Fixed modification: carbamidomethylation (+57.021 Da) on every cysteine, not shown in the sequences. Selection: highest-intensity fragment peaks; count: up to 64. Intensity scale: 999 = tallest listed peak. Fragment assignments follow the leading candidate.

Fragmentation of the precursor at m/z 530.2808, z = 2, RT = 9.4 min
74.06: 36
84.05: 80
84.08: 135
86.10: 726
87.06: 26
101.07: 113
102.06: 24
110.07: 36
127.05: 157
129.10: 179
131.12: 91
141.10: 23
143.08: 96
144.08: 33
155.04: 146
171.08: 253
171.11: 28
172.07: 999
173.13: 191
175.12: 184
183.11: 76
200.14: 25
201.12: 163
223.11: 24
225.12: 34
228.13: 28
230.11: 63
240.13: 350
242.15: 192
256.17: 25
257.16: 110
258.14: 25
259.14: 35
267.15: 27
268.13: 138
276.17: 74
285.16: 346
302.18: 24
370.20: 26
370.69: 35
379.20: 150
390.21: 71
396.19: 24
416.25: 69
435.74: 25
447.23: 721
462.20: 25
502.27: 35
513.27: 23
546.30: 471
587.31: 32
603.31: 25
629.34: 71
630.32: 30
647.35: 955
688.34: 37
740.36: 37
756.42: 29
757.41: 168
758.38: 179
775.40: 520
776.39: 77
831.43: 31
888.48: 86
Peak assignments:
* 175.12 = y1 +R
* 276.17 = y2 +T
* 390.21 = y3 +N
* 447.23 = y4 +G
* 546.30 = y5 +V
* 647.35 = y6 +T
* 775.40 = y7 +Q
* 172.07 = b2 +GN
* 285.16 = b3 +L
* 259.14 = y2-NH3
* 629.34 = y6-H2O
* 630.32 = y6-NH3
* 758.38 = y7-NH3
* 379.20 = y7-H2O^2+
* 435.74 = y8-H2O^2+
* 155.04 = b2-NH3
* 267.15 = b3-H2O
* 268.13 = b3-NH3
* 396.19 = b4-NH3
* 144.08 = a2
* 257.16 = a3
* 173.13 = int TV-CO
* 183.11 = int TV-H2O
* 200.14 = int NL-CO
* 201.12 = int TV
* 228.13 = int NL
* 230.11 = int QT
* 240.13 = int TVG-H2O
* 242.15 = int LQ
* 258.14 = int TVG
* 74.06 = imm(T)
* 84.05 = imm(Q-NH3)
* 86.10 = imm(L/I)
* 87.06 = imm(N)
* 101.07 = imm(Q)
Rank 1: GNLQTVGNTR
How sure: 99%
Calculated mass: 1058.5469 Da
Mass error: +0.2 ppm
Matched intensity: 80%
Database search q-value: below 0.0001
Neutral mass: 1058.547 Da

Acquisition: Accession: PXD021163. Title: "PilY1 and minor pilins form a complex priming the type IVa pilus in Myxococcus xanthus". Organism of origin: Myxococcus xanthus DK 1622. The sample: strain: DK1622 derivative. The protein sample was treated with trypsin for digestion. The instrument in this experiment was Q Exactive.